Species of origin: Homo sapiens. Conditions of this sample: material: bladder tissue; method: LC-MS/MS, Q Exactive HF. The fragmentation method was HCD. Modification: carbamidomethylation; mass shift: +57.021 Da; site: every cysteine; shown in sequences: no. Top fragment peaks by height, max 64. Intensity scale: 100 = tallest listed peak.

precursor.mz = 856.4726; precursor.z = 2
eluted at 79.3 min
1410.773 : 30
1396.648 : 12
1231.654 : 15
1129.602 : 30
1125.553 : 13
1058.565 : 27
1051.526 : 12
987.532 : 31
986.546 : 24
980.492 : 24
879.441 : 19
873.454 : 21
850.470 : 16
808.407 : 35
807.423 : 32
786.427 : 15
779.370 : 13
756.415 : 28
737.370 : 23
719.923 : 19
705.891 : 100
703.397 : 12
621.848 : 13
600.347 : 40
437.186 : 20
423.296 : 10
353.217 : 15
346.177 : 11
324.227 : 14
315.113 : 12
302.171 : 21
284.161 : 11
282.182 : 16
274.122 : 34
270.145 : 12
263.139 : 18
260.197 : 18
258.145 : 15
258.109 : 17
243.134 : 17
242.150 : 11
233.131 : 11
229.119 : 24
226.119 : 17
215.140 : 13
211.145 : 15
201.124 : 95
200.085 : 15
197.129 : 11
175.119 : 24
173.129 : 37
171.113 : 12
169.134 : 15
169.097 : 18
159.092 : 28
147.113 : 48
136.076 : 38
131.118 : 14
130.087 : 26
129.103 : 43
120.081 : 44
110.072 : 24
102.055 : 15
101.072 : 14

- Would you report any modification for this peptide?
  No, there is none to report.

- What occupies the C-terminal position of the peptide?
  K, that is, lysine.

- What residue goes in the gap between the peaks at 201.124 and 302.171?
  The residue mass of threonine (T) is 101.048, which matches the gap of 101.047.

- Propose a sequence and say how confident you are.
  SLTPALAAHFSENLIK
Estimated confidence: 0.99

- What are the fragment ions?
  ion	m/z
imm(E)	102.055
imm(H)	110.072
imm(F)	120.081
y(1)-18	129.103
y(1)-17	130.087
y(1)	147.113
int(PA)	169.097
a(2)	173.129
int(LT-18)	197.129
b(2)	201.124
int(LT)	215.140
y(2)	260.197
int(TPA)	270.145
int(PAL)	282.182
b(3)-18	284.161
b(3)	302.171
int(PALA)	353.217
y(11)^2	621.848
y(6)	703.397
y(13)^2	705.891
y(14)^2	756.415
y(7)	850.470
y(8)	987.532
y(9)	1058.565
y(10)	1129.602
y(13)	1410.773

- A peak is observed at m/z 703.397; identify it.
  Ion y(6) is the peak at m/z 703.397: the last 6 residues (SENLIK), charge 1+.

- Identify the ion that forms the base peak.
  Ion y(13)^2 is the peak at m/z 705.891: the last 13 residues (PALAAHFSENLIK), charge 2+.